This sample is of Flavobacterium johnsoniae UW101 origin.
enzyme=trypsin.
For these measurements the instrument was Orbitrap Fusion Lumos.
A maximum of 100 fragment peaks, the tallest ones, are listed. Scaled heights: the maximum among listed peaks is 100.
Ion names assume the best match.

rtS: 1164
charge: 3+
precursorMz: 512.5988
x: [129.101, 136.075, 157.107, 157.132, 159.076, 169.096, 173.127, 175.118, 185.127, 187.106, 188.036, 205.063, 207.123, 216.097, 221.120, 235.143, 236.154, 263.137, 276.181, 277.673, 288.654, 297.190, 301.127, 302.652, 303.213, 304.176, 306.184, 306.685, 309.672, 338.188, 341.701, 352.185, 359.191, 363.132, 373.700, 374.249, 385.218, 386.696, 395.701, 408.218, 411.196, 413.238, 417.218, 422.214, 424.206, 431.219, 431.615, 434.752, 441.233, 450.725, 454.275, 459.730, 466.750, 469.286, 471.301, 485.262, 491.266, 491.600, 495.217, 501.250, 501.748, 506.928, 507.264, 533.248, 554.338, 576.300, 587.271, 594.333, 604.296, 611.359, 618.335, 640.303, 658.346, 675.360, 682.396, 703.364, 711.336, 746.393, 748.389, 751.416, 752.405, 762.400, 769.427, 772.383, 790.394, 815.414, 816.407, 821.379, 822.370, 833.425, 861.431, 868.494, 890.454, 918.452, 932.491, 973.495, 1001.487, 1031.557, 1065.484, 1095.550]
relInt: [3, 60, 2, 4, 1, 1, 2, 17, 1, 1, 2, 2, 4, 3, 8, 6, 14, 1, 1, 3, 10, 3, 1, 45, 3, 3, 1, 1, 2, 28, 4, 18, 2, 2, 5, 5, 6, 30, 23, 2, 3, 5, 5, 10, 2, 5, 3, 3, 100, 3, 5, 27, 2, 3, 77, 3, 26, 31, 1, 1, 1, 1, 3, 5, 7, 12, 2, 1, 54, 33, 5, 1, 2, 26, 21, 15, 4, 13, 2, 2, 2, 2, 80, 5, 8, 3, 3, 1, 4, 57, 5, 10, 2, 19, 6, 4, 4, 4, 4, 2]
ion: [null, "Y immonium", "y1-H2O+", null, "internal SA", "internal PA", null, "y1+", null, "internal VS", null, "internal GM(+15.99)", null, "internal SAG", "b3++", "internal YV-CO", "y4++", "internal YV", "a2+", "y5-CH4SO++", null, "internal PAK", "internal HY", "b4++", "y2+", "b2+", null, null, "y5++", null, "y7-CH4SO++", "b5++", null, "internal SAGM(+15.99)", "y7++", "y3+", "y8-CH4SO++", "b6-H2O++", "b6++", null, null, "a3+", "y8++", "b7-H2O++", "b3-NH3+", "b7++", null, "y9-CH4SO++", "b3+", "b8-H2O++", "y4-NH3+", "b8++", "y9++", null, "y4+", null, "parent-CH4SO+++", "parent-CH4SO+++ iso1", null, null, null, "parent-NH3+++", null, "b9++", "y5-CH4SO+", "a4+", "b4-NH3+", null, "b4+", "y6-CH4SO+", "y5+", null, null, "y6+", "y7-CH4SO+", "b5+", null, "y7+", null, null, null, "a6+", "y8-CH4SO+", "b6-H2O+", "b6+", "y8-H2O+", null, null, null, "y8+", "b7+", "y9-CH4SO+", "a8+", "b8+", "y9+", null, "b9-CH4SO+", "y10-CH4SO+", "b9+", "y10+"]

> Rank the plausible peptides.
RFHYVSAGM(+15.99)PAKR
Estimated confidence: 99%

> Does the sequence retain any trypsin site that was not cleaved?
It contains 2, located after R1 and K12.